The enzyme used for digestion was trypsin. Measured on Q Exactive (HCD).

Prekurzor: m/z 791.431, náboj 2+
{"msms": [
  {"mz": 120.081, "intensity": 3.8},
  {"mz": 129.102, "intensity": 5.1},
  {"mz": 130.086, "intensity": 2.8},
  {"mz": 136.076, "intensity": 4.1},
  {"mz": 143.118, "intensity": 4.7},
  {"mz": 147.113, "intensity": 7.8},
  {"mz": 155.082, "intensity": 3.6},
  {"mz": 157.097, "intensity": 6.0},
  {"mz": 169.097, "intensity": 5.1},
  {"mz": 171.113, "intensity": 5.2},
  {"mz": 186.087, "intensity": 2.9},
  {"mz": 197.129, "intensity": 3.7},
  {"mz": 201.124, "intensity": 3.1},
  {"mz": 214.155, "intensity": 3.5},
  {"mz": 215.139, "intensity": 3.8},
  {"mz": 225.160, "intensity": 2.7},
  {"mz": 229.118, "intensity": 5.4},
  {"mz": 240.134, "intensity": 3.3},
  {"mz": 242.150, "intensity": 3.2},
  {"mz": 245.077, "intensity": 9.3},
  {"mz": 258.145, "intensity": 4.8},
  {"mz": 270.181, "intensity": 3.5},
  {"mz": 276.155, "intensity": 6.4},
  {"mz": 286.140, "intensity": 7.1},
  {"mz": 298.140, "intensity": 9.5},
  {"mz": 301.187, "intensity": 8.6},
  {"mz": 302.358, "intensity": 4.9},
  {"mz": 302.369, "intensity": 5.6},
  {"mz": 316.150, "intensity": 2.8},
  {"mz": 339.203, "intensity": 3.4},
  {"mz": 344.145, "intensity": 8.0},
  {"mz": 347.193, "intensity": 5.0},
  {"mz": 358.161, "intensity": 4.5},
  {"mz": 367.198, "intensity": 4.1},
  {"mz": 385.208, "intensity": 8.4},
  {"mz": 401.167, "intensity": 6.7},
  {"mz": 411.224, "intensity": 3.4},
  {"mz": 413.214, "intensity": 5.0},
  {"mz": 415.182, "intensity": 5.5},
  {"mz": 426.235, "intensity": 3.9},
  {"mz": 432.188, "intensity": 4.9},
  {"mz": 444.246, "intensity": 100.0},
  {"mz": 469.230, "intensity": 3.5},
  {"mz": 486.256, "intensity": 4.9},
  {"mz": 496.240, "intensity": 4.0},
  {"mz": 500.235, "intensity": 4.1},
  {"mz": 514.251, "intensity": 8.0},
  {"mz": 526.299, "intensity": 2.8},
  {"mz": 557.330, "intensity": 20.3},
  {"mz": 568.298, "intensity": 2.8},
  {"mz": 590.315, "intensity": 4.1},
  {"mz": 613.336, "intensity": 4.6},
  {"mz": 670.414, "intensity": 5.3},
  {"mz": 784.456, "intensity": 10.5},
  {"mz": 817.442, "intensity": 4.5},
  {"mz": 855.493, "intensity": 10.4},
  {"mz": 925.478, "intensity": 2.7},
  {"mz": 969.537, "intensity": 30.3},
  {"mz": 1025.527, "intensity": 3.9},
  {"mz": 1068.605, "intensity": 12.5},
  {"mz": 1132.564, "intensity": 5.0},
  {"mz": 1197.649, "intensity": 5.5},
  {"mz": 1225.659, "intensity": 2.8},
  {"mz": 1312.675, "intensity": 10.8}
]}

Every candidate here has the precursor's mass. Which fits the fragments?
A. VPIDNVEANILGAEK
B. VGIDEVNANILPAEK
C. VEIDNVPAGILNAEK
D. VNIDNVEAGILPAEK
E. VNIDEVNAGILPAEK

B, sequence VGIDEVNANILPAEK. Matched fragment ions of the b and y series: 4 for A, 17 for B, 4 for C, 7 for D and 7 for E.

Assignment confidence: 0.99
Marked peaks: 129.102 a2 | 130.086 y1-17 | 143.118 int. GI-28 | 147.113 y1 | 157.097 b2 | 169.097 int. PA | 171.113 int. GI | 186.087 int. NA | 201.124 int. ID-28 | 229.118 int. ID | 245.077 int. DE | 258.145 y2-18 | 270.181 b3 | 276.155 y2 | 286.140 int. GID | 298.140 int. PAE | 344.145 int. DEV | 347.193 y3 | 358.161 int. IDE | 367.198 b4-18 | 385.208 b4 | 411.224 int. LPAE | 413.214 int. NANI | 415.182 int. GIDE | 426.235 y4-18 | 444.246 y4 | 486.256 a5 | 496.240 b5-18 | 514.251 b5 | 557.330 y5 | 670.414 y6 | 784.456 y7 | 855.493 y8 | 969.537 y9 | 1025.527 b10 | 1068.605 y10 | 1197.649 y11 | 1312.675 y12